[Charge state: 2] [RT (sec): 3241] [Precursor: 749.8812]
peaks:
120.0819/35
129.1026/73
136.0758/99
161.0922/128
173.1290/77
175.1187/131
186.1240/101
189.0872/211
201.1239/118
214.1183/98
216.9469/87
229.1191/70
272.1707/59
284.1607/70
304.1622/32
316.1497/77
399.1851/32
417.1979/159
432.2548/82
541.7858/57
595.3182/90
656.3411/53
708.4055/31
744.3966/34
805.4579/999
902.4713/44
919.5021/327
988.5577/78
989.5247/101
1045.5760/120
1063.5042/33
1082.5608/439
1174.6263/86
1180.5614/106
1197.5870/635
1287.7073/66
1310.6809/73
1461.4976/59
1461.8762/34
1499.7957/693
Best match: TSIDYNPLYKER
Confidence: very strong, 99%
PTMs: none
Theoretical neutral mass: 1497.7464 Da
Mass error: +1.0 ppm
Taxon: Homo sapiens
Neutral mass: 1497.748 Da
Residues whose order the peaks leave open: T1-S2
Peaks accounted for: 136.0758 is Imm-Y | 161.0922 is a2 | 173.1290 is int SI-CO | 175.1187 is y1 | 189.0872 is b2 | 201.1239 is int SI | 229.1191 is int ID | 284.1607 is b3-H2O | 304.1622 is y2 | 316.1497 is int SID | 399.1851 is b4-H2O | 417.1979 is b4 | 432.2548 is y3 | 541.7858 is y8^2 | 595.3182 is y4 | 708.4055 is y5 | 805.4579 is y6 | 902.4713 is y7-NH3 | 919.5021 is y7 | 1082.5608 is y8 | 1180.5614 is y9-NH3 | 1197.5870 is y9 | 1310.6809 is y10

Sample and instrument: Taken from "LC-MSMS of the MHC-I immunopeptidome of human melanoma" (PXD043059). Sample: Homo sapiens. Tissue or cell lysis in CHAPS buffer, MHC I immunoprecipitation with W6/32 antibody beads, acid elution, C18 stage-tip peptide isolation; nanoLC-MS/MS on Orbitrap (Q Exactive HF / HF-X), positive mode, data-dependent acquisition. Experimental condition: extract: MHC class I immunoprecipitated peptides. The experiment did not involve protease digestion of the sample.